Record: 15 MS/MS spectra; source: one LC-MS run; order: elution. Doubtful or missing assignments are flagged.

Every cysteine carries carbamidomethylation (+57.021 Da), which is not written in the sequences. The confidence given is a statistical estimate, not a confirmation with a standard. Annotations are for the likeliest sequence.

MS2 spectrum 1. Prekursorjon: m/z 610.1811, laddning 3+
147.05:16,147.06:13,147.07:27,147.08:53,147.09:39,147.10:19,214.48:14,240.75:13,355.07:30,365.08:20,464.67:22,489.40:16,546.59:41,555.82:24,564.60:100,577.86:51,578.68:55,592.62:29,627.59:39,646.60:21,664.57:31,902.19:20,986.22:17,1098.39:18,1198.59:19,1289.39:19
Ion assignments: -
First choice: unassigned

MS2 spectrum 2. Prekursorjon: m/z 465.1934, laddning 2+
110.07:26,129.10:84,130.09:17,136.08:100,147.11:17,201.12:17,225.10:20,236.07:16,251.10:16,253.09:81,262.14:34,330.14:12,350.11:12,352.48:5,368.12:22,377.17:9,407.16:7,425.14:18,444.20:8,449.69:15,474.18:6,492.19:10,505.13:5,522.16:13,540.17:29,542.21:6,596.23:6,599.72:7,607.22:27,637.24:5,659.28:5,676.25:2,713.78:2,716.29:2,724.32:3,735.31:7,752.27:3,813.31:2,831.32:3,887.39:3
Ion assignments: -
First choice: none found

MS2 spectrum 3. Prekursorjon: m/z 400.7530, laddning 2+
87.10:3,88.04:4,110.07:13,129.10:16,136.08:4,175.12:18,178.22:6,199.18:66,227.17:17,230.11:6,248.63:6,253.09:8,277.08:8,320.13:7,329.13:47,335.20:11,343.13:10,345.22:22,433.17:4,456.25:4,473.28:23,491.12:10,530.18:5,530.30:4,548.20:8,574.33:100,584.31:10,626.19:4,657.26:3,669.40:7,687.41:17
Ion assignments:
  175.12 y1
  199.18 a2
  227.17 b2
  230.11 internal TQ
  335.20 y6-H2O++
  345.22 y3
  456.25 y4-NH3
  473.28 y4
  574.33 y5
  669.40 y6-H2O
  687.41 y6
First choice: LLTQAVR (strong)
Precursor mass error: -0.2 ppm

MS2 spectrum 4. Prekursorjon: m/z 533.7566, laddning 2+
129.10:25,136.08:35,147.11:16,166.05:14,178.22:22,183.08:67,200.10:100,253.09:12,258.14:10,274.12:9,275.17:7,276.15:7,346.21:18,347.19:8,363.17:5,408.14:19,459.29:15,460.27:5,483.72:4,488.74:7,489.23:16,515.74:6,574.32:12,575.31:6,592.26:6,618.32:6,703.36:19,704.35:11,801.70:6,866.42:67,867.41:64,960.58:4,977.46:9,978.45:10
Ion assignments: -
First choice: not identified
Several fragments fit a peptide of similar m/z: AQYEDIAQK, 2+, precursor 533.26. Ions: y1 147.11, b2 200.10, y2 275.17, y3 346.21, b3 363.17, y4 459.29, y5 574.32, y6 703.36, y7 866.42

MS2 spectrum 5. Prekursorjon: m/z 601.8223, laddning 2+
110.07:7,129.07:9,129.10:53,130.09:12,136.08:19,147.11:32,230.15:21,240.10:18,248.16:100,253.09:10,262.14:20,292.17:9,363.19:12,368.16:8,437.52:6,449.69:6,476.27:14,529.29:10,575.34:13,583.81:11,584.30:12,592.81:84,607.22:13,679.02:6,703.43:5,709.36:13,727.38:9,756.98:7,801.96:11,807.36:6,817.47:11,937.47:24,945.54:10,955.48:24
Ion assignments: -
First choice: none found

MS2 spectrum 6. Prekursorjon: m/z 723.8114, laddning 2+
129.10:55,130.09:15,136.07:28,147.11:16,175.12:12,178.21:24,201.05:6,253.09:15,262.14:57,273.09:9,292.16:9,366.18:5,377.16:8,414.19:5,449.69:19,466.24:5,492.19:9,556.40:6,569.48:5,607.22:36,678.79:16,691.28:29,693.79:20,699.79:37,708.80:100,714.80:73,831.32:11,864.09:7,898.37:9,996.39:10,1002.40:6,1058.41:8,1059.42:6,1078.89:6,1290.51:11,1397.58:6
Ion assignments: -
First choice: no confident match

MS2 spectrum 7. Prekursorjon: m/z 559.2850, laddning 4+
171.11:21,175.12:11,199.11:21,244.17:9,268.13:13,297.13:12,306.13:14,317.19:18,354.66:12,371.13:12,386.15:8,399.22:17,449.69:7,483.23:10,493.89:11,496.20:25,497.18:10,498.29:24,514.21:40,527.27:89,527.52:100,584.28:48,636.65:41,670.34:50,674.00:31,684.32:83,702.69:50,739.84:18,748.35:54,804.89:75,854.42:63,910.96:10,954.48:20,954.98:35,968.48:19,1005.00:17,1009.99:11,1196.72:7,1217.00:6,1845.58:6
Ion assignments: -
First choice: unidentified

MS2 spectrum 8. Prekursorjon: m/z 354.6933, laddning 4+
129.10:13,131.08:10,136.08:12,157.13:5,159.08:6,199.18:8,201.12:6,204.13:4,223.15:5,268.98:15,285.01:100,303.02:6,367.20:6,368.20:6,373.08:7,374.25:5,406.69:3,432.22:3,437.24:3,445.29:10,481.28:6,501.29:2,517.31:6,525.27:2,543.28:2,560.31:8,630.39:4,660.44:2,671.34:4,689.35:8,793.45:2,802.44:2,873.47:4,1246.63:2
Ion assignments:
  437.24 y9++
  525.27 b5-H2O
  543.28 b5
  671.34 y7-H2O
  689.35 y7
  802.44 y8
  873.47 y9
First choice: DRVATAIGEITGGR (weak)

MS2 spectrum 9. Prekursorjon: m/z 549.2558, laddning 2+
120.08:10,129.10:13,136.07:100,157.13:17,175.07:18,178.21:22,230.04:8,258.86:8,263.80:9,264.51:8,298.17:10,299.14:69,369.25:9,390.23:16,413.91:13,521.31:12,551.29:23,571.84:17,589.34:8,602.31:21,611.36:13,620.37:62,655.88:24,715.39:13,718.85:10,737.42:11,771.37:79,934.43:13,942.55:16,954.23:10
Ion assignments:
  120.08 immonium F
  136.07 immonium Y
  299.14 a2
  551.29 y5
  771.37 y7
  934.43 y8
First choice: YYGYTGAFR (moderate)

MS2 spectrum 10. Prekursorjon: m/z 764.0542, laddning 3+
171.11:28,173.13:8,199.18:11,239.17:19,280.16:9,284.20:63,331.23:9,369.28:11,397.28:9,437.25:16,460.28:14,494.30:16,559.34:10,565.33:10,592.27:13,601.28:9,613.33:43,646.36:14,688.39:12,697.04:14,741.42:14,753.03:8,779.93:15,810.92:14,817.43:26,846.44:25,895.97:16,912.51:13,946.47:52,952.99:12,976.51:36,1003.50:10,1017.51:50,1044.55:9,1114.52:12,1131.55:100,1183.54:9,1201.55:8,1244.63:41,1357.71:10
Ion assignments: -
First choice: none found

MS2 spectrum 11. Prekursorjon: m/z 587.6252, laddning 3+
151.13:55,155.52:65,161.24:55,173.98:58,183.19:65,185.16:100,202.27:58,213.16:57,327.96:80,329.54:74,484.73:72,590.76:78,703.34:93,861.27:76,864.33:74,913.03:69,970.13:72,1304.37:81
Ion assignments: -
First choice: no confident match

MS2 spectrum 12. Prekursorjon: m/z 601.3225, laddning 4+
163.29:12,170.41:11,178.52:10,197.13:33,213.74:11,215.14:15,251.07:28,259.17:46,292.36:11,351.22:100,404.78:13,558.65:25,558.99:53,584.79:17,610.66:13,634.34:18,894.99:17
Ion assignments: -
First choice: none found

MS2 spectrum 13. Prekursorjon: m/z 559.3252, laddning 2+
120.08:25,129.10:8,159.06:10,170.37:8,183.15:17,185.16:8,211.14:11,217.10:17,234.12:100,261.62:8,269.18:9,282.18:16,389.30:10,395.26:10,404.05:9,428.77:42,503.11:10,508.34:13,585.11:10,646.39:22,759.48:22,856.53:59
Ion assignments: -
First choice: not identified

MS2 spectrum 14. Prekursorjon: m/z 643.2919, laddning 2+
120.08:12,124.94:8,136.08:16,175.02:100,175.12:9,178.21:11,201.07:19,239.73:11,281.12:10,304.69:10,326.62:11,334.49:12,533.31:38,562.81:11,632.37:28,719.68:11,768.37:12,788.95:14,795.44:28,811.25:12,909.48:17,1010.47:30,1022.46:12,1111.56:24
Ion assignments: -
First choice: none found

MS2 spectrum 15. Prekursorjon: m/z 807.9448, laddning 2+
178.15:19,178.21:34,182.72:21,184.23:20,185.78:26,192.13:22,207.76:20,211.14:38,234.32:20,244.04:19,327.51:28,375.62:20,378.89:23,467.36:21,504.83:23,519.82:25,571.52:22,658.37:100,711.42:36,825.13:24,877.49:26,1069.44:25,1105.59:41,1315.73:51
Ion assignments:
  658.37 y12++
  877.49 y8
  1105.59 y10
  1315.73 y12
First choice: DAIPLLDQLYGGALR (weak)

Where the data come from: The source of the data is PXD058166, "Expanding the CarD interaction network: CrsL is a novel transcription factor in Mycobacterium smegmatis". Sample species: Mycolicibacterium smegmatis. The protease here was trypsin. MS/MS on Orbitrap Fusion Lumos, fragmentation by HCD.